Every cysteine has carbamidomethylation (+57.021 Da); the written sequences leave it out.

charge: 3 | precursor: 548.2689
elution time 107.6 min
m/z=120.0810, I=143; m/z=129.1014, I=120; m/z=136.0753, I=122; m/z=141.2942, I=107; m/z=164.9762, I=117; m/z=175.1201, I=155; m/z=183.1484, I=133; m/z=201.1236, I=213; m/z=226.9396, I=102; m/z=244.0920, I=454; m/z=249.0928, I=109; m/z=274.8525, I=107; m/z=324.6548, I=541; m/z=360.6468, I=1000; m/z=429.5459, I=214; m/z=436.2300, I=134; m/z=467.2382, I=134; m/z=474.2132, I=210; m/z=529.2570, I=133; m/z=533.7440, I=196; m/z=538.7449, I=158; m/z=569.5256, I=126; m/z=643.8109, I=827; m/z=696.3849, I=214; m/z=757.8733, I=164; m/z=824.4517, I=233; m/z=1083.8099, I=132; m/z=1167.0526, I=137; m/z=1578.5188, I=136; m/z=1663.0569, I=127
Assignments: 175.1201 y1 +R, 436.2300 y3 +NF, 696.3849 y5 +FI, 824.4517 y6 +Q, 538.7449 y8²⁺ +D[Cation:Ca]V, 643.8109 y10²⁺ +PI, 467.2382 y11³⁺ +L, 757.8733 y12²⁺ +D, 244.0920 b3 +GAD, 120.0810 immonium F
Rank 1: GADLPIDVQFINFR + a calcium ion in place of two protons (+37.947 Da) (site open)
Est. probability: 90%
Other possibilities: -
Protein: Nucleotide-binding protein BSU11020 (yitK, O06746); Measured neutral mass: 1641.785 Da

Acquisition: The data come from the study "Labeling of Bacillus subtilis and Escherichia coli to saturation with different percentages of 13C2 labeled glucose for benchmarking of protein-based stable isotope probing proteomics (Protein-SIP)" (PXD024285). Organisms in this study: Escherichia coli and Bacillus subtilis subsp. subtilis 6051-HGW. Recorded for this sample: strain: ATCC 6051; material: cells; medium: Bacillus minimal medium with glucose; treatment: glucose-2-13C labeling; dose: 0% 13C2 glucose (natural abundance). Digest: trypsin. Instrument = Q Exactive Plus; fragmentation = HCD.